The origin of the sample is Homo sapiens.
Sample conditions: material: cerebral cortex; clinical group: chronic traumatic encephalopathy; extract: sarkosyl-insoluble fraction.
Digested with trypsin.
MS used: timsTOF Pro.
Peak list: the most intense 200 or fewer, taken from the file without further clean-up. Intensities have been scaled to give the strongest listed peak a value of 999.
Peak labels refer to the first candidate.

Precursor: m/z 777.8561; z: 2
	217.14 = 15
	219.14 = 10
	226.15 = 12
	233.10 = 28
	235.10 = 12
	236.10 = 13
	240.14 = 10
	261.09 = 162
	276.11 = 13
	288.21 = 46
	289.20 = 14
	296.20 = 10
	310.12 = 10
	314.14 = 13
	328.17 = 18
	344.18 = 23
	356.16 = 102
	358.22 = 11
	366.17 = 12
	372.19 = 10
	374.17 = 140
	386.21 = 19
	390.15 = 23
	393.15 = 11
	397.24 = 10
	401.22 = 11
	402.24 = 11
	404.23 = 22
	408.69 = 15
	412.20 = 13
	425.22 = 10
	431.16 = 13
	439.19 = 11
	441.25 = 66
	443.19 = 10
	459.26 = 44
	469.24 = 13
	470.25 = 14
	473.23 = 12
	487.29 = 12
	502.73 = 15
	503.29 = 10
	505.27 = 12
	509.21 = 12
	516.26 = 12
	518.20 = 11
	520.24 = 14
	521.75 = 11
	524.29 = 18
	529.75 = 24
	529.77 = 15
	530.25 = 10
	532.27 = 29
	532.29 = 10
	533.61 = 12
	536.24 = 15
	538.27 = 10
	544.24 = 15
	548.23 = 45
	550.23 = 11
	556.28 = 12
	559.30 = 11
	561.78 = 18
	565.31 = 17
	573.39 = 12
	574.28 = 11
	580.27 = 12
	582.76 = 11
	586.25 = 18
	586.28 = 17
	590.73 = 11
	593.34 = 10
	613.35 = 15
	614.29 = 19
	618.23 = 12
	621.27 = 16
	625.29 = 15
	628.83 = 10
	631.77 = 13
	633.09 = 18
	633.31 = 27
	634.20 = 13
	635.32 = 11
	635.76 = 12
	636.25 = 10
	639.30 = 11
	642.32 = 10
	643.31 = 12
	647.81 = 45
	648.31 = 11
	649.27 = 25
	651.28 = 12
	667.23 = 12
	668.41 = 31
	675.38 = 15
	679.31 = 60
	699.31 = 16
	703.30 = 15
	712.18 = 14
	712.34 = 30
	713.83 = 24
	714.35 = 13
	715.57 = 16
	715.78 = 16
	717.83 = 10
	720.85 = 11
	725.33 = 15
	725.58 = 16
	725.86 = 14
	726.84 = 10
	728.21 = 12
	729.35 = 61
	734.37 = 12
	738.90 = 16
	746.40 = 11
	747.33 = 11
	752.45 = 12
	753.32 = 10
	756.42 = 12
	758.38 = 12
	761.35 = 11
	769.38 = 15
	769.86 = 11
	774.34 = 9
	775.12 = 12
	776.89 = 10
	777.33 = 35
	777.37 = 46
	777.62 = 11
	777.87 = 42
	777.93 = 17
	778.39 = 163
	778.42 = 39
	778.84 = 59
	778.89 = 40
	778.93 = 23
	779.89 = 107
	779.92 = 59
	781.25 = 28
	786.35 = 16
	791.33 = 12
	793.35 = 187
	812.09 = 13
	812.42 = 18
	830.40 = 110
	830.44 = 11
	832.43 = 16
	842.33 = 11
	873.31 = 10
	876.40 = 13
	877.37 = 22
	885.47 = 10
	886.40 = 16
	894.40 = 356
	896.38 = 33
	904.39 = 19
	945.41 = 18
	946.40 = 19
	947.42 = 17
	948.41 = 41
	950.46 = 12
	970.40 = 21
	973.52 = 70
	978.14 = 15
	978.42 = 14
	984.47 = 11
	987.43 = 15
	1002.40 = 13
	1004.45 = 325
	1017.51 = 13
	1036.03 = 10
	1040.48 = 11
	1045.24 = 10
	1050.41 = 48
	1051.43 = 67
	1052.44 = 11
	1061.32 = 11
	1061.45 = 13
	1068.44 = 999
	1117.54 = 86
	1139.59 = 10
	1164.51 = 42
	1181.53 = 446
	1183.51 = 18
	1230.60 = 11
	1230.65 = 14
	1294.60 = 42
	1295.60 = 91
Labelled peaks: y2 +LR = 288.21; y4 +ED = 532.27; y5 +M[Oxidation] = 679.31; y6 +N = 793.35; y7 +T = 894.40; y8 +C[Propionamide] = 1068.44; y9 +I = 1181.53; y10 +L = 1294.60; y10^2 = 647.81; b2 +EM = 261.09; b3 +L = 374.17; b7 = 876.40; y3-NH3 = 386.21; y6-CH4SO = 729.35; y7-CH4SO = 830.40; y7-NH3 = 877.37; y7-NH3^2 = 439.19; y8-CH4SO = 1004.45; y8-NH3 = 1051.43; y9-NH3 = 1164.51; y9-NH3^2 = 582.76; y10-NH3^2 = 639.30; b3-H2O = 356.16; b4-H2O = 469.24; b5-H2O = 643.31; a2 = 233.10; internal-C[Propionamide]TN = 390.15; internal-LIC[Propionamide] = 401.22; y8-NH3 13C = 1052.44
Assignment: EMLIC[Propionamide]TNM[Oxidation]EDLR, 99%
Modified residues: propionamide on C5 and oxidation on M8
Formula: C62H107N17O23S3
Mass error: +5.7 ppm
Intensity explained: 53%
Cleavages seen: 8 of 11
Protein match: Septin-10 (SEPTIN10, Q9P0V9)
Protein positions: 300-311
Species: Homo sapiens
Order taken from the database: E1-M2, E9-D10, L11-R12